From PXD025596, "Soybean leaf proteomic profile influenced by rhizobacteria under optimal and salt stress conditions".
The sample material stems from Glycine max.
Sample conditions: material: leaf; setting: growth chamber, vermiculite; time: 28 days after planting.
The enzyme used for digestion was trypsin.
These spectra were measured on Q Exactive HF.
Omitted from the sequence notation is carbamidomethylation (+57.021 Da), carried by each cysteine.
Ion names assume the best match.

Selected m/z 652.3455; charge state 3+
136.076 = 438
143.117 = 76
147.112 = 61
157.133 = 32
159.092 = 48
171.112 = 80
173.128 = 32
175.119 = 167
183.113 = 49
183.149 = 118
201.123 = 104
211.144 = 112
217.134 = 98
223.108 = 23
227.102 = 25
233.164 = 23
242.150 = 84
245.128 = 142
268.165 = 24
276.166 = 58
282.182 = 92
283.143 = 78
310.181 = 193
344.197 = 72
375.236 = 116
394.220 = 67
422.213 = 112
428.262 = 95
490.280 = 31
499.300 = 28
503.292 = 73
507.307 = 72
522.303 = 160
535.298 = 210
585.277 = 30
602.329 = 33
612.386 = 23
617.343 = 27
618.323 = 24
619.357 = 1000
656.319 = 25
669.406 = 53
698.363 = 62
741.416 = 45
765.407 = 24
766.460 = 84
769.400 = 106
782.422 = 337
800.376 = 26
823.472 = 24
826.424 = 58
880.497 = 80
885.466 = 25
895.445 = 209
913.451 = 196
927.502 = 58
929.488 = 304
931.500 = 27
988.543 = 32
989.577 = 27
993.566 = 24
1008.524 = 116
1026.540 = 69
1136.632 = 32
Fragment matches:
175.119,y1 +R
276.166,y2 +T
375.236,y3 +V
522.303,y4 +F
619.357,y5 +P
310.181,y5(2+)
782.422,y6 +Y
929.488,y7 +F
171.112,b2 +IG
422.213,b4 +NH
535.298,b5 +I
698.363,b6 +Y
769.400,b7 +A
826.424,b8 +G
913.451,b9 +S
1026.540,b10 +I
602.329,y5-17
895.445,b9-18
1008.524,b10-18
143.117,a2
394.220,a4
507.307,a5
173.128,internal SI-28
183.113,internal SI-18
201.123,internal SI
217.134,internal PF-28
245.128,internal PF
344.197,internal PFV
136.076,imm Y
Candidate peptides: {"IGNHIYAGSIFYPFVTR": 0.99}
Calculated mass: 1954.0101 Da
Error: +2.3 ppm
Matched intensity: 74%
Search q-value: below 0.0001
Protein's organism: Glycine max
Neutral mass: 1954.015 Da